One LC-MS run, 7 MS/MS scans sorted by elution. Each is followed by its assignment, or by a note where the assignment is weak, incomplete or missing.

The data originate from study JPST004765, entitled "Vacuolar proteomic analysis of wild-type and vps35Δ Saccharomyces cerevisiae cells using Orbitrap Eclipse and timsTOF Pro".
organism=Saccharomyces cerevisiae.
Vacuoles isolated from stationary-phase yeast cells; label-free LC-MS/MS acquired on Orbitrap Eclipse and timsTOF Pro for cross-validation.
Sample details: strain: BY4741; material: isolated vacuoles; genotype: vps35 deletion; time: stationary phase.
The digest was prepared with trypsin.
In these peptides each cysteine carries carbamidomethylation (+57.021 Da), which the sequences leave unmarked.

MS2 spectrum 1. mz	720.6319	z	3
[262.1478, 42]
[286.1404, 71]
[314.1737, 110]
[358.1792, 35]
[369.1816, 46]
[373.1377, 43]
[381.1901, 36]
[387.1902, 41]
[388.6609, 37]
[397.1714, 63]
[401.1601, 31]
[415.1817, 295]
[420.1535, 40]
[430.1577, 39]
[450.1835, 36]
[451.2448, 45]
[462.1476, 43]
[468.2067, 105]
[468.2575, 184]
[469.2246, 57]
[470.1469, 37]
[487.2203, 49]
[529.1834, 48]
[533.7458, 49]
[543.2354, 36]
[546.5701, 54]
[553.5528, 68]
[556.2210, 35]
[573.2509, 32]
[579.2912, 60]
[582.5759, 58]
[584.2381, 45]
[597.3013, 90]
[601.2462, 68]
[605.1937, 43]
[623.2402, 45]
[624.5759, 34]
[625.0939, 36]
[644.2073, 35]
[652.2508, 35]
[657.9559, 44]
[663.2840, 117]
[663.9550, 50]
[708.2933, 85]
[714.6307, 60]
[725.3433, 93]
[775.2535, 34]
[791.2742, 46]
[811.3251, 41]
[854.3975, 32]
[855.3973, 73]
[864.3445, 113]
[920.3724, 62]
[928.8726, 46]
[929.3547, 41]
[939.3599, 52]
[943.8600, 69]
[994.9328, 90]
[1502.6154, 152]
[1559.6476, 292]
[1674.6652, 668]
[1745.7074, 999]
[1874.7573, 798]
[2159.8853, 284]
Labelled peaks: no ion series assigned
Peptide: unknown

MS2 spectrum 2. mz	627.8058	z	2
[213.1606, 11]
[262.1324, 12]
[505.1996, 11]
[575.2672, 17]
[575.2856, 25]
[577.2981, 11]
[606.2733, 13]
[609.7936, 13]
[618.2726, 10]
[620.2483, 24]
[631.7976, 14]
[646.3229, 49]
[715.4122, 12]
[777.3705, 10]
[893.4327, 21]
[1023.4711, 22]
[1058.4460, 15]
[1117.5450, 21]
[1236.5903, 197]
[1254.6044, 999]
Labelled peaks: no ion series assigned
Peptide: unassigned

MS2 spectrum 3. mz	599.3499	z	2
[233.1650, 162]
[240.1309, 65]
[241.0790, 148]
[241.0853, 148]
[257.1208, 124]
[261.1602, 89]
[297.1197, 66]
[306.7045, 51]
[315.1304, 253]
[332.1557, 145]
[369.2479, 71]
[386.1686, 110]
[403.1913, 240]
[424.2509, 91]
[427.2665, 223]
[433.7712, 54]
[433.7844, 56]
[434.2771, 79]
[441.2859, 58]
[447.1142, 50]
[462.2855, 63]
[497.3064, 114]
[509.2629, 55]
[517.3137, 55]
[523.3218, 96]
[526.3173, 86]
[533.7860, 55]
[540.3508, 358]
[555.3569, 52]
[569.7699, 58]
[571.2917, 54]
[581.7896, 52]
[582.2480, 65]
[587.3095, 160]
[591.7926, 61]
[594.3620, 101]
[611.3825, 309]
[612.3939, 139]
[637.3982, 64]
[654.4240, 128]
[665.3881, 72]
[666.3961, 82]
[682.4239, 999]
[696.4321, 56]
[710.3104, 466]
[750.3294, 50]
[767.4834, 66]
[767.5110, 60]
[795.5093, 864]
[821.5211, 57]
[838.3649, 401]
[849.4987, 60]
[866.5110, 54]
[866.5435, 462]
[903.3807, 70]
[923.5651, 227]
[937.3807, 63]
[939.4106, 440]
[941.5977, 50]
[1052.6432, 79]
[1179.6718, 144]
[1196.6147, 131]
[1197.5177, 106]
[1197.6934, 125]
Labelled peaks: no ion series assigned
Peptide: no confident match

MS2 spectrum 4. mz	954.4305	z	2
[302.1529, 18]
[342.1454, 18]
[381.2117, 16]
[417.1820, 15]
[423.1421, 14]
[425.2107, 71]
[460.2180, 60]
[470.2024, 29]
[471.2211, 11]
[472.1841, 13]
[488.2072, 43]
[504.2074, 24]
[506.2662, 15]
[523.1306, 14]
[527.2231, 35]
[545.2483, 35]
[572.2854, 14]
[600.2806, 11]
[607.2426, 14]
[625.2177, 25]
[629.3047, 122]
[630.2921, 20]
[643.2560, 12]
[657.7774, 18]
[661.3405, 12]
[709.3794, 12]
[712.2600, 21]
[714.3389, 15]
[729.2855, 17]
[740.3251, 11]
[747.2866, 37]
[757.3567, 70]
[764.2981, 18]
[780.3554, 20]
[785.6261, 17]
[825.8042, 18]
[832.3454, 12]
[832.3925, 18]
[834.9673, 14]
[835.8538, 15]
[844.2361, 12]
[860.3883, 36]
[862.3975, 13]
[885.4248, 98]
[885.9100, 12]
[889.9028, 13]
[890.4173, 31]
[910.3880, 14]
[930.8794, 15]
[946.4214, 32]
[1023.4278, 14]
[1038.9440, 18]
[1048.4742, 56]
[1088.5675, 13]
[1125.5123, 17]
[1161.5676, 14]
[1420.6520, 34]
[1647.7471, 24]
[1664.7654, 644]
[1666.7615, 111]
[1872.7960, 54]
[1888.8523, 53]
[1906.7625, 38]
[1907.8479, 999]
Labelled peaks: no ion series assigned
Peptide: none found

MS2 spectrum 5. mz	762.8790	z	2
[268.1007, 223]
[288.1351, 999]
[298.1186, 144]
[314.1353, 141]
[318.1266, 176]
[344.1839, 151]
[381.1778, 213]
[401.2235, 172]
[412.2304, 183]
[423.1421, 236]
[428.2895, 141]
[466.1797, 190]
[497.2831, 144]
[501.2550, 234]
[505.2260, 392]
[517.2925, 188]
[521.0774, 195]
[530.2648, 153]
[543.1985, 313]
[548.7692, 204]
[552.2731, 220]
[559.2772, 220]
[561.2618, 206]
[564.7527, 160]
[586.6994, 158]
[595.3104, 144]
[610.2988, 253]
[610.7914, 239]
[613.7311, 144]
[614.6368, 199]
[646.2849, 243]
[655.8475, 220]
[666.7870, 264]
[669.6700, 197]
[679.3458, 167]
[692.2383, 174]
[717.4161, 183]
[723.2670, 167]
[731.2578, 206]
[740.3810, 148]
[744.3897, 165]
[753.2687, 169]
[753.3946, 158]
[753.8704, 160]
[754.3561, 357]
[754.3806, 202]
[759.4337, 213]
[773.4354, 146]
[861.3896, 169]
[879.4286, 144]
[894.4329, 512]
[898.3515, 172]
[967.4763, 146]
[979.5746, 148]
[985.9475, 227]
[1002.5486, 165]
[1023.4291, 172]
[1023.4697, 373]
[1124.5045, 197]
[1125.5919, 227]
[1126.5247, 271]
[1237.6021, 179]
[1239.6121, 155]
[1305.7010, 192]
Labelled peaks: no ion series assigned
Peptide: unassigned

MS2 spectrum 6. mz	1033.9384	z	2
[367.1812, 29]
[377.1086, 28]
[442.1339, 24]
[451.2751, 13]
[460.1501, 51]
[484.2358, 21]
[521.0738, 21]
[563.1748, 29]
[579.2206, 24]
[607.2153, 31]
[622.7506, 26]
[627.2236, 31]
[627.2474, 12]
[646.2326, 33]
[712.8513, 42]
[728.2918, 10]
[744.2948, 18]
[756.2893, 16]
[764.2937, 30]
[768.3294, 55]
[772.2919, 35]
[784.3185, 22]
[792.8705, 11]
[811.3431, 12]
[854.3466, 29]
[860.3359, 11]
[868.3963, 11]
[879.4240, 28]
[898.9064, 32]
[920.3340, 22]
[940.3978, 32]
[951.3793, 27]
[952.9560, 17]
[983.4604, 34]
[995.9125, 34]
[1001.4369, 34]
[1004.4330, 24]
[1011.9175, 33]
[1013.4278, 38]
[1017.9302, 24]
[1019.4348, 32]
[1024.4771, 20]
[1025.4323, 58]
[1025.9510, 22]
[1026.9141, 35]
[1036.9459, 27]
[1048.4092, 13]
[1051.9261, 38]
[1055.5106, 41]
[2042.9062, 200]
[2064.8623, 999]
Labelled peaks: no ion series assigned
Peptide: none found

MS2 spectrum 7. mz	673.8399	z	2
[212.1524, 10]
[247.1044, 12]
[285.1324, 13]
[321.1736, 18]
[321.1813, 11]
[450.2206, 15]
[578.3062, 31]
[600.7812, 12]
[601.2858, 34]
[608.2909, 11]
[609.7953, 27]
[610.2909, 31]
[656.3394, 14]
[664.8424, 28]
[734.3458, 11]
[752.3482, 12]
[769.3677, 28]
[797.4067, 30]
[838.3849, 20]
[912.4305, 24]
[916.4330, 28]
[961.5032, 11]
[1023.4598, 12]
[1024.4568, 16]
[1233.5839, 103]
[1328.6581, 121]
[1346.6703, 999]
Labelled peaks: no ion series assigned
Peptide: unassigned